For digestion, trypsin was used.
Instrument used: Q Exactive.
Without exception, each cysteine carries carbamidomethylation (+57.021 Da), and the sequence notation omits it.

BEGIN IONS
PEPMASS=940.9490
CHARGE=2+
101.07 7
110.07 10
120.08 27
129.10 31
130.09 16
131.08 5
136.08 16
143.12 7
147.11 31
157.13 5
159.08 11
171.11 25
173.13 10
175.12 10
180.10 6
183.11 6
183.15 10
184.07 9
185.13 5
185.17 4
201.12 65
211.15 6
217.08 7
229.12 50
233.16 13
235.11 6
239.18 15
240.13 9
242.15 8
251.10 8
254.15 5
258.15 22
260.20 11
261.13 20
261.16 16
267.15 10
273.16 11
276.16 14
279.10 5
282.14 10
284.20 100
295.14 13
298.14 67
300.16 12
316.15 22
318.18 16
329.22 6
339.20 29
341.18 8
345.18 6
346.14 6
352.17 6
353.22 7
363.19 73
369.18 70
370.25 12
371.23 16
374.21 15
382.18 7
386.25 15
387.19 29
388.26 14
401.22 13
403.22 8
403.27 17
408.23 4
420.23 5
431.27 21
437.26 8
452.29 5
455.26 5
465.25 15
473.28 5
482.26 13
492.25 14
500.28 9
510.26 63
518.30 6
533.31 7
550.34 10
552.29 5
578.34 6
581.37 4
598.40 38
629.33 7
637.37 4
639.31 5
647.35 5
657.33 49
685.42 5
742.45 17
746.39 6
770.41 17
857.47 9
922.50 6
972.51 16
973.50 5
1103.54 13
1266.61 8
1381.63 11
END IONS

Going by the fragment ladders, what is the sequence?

For precursor m/z 940.9490 and charge 2+: neutral mass 1879.883 Da.

With water plus a proton (19.018) as the starting point, the y ladder from the C-terminus reads:
y1 147.11: +128.09 = K
y2 260.20: +113.09 = L/I
y3 388.26: +128.06 = Q
y5 598.40: +210.14 = a gap (could be L/I + P, in either order)
y6 685.42: +87.02 = S
y7 742.45: +57.03 = G
y8 857.47: +115.02 = D
y9 972.51: +115.04 = D
y10 1103.54: +131.03 = M
y11 1266.61: +163.07 = Y
y12 1381.63: +115.02 = D
From the final y ion to the whole peptide (MH+): 499.26 = a gap, left open

b series (read from the N-terminus; start 1.007, a proton):
b2 229.12: +228.11 = a gap (could be D + L/I, or E + V, or M + P, in either order)
b3 316.15: +87.03 = S
b4 387.19: +71.04 = A
b5 500.28: +113.09 = L/I

Partial sequence: (228.11 Da)SALDYMDDGS(210.14 Da)QLK. Each L may be isoleucine.

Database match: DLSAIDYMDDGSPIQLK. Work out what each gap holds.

The gap of 228.11 is DL, calculated 228.111.
The gap of 210.14 is PI, calculated 210.137.
Total: 1879.887 Da calculated, 1879.883 Da from the precursor.

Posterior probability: 99%
Fragment assignments: y1 147.11, y2 260.20, y3 388.26, y5 598.40, y6 685.42, y7 742.45, y8 857.47, y9 972.51, y10 1103.54, y11 1266.61, y12 1381.63, b2 229.12, b3 316.15, b4 387.19, b5 500.28, y1-H2O 129.10, y1-NH3 130.09, y3-H2O 370.25, y3-NH3 371.23, y5-NH3 581.37, y8-H2O^2 420.23, b3-H2O 298.14, b4-H2O 369.18, b5-H2O 482.26, a2 201.12, internal AID 300.16, internal PIQ 339.20, internal PIQL 452.29, imm(Q) 101.07, imm(Y) 136.08